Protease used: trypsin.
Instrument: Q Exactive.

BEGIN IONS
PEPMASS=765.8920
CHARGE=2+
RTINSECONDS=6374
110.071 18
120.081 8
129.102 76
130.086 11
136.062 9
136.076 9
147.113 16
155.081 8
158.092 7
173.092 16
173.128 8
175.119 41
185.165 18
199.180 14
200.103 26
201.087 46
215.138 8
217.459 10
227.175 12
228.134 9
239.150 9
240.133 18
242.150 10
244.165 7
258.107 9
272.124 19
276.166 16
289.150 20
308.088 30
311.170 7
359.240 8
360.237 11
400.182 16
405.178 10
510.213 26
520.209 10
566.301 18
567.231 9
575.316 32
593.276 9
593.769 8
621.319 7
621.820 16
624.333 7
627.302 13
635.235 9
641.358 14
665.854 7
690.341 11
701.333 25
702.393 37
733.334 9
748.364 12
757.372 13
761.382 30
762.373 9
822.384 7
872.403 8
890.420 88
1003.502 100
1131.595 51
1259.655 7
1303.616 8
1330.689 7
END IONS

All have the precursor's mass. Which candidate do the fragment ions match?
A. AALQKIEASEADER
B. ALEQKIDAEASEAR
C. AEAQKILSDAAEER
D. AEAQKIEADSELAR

D, which is AEAQKIEADSELAR.

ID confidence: confident, 99%
Explained peaks: 158.092 -> y1-NH3 | 173.092 -> a2 | 175.119 -> y1 | 200.103 -> int. AQ | 201.087 -> b2 | 272.124 -> b3 | 359.240 -> y3 | 400.182 -> b4 | 566.301 -> y10++ | 575.316 -> y5 | 621.820 -> y11-NH3++ | 624.333 -> b6-NH3 | 641.358 -> b6 | 665.854 -> y12++ | 690.341 -> y6 | 757.372 -> prec-NH3++ | 761.382 -> y7 | 872.403 -> y8-H2O | 890.420 -> y8 | 1003.502 -> y9 | 1131.595 -> y10 | 1259.655 -> y11 | 1330.689 -> y12